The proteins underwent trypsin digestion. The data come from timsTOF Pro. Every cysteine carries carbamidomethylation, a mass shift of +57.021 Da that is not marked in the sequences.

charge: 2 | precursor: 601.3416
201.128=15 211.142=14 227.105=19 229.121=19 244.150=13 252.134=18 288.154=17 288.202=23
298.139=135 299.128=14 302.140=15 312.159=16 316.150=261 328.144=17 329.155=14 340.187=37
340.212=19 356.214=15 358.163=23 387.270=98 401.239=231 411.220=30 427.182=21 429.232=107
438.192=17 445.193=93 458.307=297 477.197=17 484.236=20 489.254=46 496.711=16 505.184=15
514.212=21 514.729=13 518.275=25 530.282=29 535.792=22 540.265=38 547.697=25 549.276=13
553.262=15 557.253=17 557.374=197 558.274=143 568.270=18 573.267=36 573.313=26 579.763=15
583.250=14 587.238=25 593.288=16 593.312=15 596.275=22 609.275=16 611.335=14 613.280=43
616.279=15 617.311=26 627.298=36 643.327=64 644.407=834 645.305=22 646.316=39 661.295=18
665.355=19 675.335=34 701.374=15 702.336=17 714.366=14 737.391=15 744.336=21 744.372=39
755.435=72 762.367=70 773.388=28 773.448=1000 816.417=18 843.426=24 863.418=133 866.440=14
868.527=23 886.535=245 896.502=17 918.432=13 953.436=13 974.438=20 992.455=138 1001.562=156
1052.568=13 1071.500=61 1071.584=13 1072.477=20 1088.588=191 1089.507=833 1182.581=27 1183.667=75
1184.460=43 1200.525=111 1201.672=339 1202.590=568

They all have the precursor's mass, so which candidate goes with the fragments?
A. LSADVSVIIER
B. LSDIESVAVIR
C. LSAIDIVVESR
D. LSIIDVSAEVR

(B)
Number of matched b and y ions: 2 for A, 14 for B, 2 for C and 2 for D.

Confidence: 99%
What each peak is: {"y7": 773.448, "y6": 644.407, "p": 1201.672, "y4": 458.307, "b3": 316.150, "y8": 886.535, "a4": 401.239, "y5": 557.374, "y10": 1088.588, "y9": 1001.562, "b5": 558.274, "b3-H2O": 298.139, "b4": 429.232, "y3": 387.270, "int SDIE": 445.193, "y7-H2O": 755.435, "b7": 744.372, "b5-H2O": 540.265, "b6-H2O": 627.298, "b4-H2O": 411.220, "a5": 530.282, "a6": 617.311, "y8-H2O": 868.527, "y2": 288.202, "y10-H2O++": 535.792, "b6": 645.305, "a3": 288.154}
Looks chimeric with: IPETSWWQR (2+, m/z 601.80): b2 211.142, b3 340.187, y3 489.254, y4 675.335, y5 762.367, y6 863.418, y7 992.455, y8 1089.507